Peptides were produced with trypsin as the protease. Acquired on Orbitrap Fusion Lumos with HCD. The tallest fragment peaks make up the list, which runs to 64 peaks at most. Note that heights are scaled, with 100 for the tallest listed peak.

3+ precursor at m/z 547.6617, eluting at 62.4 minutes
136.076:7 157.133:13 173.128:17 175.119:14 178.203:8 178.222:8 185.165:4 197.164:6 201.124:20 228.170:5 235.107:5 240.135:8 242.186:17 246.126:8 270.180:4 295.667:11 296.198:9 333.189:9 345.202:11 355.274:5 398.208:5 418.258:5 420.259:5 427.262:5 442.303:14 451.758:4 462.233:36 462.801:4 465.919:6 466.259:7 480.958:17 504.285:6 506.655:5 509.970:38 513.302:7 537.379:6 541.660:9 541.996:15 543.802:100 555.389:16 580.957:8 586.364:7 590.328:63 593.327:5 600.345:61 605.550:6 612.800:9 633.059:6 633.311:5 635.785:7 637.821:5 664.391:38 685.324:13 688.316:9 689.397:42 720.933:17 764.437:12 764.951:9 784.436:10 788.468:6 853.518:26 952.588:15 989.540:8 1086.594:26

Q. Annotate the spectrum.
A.
- y1, 175.119
- y3, 333.189
- y4, 462.233
- y5, 590.328
- y5++, 295.667
- y6, 689.397
- y6++, 345.202
- y7, 788.468
- y8++, 451.758
- y9, 989.540
- y10, 1086.594
- y10++, 543.802
- y11++, 600.345
- y12++, 664.391
- y13++, 720.933
- y13+++, 480.958
- y14+++, 509.970
- b2, 201.124
- b4, 442.303
- b5, 555.389
- b8, 853.518
- b8++, 427.262
- b9, 952.588
- b3-H2O, 296.198
- b5-H2O, 537.379
- b8-H2O++, 418.258
- a2, 173.128
- precursor-H2O+++, 541.660
- internal VK, 228.170
- internal LK, 242.186
- internal LKL, 355.274
- internal PSNV, 398.208
- precursor-H2O+++ 13C, 541.996

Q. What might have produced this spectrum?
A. LSLKLPSNVVKESAR, almost certain, 99%